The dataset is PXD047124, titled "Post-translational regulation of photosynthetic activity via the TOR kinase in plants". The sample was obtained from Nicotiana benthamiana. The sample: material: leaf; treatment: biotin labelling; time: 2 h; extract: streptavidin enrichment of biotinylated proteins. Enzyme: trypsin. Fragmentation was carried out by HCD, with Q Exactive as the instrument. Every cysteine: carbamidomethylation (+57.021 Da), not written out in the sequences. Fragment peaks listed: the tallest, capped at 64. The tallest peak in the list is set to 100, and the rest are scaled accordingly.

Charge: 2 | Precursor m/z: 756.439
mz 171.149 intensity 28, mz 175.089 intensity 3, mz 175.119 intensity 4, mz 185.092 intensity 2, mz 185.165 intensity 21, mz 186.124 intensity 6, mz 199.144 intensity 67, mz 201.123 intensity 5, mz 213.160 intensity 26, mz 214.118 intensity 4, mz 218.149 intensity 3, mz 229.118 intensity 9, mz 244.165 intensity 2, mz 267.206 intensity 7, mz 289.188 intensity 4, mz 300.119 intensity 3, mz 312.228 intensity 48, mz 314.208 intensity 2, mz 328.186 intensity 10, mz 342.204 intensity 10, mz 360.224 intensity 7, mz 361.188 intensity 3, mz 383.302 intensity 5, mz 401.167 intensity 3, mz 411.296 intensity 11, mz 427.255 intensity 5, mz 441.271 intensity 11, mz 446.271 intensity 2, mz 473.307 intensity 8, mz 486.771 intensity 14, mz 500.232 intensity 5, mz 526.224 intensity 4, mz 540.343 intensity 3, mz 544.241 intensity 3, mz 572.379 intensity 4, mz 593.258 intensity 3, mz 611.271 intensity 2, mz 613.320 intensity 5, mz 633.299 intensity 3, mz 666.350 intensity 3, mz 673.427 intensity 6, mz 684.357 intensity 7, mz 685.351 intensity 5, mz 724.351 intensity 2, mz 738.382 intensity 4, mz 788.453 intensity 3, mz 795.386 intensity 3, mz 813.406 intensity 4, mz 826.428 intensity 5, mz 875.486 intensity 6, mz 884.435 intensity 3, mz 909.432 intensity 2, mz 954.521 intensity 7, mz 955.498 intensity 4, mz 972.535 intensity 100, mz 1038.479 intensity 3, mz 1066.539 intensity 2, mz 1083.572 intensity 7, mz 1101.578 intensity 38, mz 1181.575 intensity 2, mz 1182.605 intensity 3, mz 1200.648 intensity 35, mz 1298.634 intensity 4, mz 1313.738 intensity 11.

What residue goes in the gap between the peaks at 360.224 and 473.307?
The residue matching the gap of 113.083 is leucine or isoleucine (L/I), residue mass 113.084.

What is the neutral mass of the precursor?
1510.863 Da; that is (m/z − 1.00728) times 2.

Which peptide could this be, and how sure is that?
#1 VVIVEPSDTVLAAAK, 99%

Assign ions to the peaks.
972.54 y10
199.14 b2
312.23 b3
1101.58 y11
1200.65 y12
171.15 a2
213.16 VI internal
185.17 VI-CO internal
486.77 y10^2
441.27 VIVE internal
411.30 b4
1313.74 y13
342.20 IVE internal
229.12 VE internal
473.31 y5
360.22 y4
1083.57 y11-H2O
954.52 y10-H2O
673.43 y7
875.49 y9
383.30 a4
613.32 PSDTVL internal
500.23 PSDTV internal
201.12 y2-NH3
572.38 y6
289.19 y3
214.12 AAA internal
788.45 y8
540.34 b5
218.15 y2
401.17 PSDT internal
300.12 PSD internal
185.09 PS internal
314.21 TVL internal